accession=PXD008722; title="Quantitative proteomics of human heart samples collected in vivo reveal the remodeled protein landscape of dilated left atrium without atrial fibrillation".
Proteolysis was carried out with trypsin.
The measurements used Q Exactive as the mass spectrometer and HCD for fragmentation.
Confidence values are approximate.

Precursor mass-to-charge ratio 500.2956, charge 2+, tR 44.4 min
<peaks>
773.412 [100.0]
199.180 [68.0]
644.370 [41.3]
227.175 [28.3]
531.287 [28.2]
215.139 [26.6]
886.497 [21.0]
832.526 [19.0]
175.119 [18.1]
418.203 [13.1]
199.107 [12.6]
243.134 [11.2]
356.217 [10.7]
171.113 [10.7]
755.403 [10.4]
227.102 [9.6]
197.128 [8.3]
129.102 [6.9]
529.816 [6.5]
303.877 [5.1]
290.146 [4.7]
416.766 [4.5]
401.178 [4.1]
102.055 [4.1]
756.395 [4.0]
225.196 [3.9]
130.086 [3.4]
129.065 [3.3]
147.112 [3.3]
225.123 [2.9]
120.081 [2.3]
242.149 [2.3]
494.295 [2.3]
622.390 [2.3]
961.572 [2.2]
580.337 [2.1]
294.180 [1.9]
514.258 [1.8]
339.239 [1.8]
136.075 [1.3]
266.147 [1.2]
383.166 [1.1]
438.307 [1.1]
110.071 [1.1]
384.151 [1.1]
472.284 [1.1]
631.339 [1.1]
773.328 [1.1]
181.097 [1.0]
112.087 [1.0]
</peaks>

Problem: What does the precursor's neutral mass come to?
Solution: It is 998.577 Da, since (m/z − 1.00728) × 2 gives that value.

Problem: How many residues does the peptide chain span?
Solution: The peptide is 8 residues long.

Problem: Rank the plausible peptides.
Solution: LLELLQDR
Chance of being right: 0.99

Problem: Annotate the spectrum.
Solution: 102.06 Imm-E | 112.09 Imm-R-NH3 | 175.12 y1 | 199.18 a2 | 215.14 internal-LE-CO | 225.12 internal-LE-H2O | 227.18 b2 | 242.15 internal-LQ | 243.13 internal-LE | 266.15 y4²⁺ | 290.15 y2 | 356.22 b3 | 401.18 y3-NH3 | 418.20 y3 | 514.26 y4-NH3 | 531.29 y4 | 644.37 y5 | 755.40 y6-H2O | 773.41 y6 | 886.50 y7

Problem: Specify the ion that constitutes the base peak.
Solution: m/z 773.412, ion y6, the last 6 residues (ELLQDR), charge 1+.

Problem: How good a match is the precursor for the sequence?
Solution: The m/z calculates to 500.2953, so the error is +0.6 ppm.

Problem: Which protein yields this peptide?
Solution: Coiled-coil domain-containing protein 141 (CCDC141, Q6ZP82), residues 223 to 230.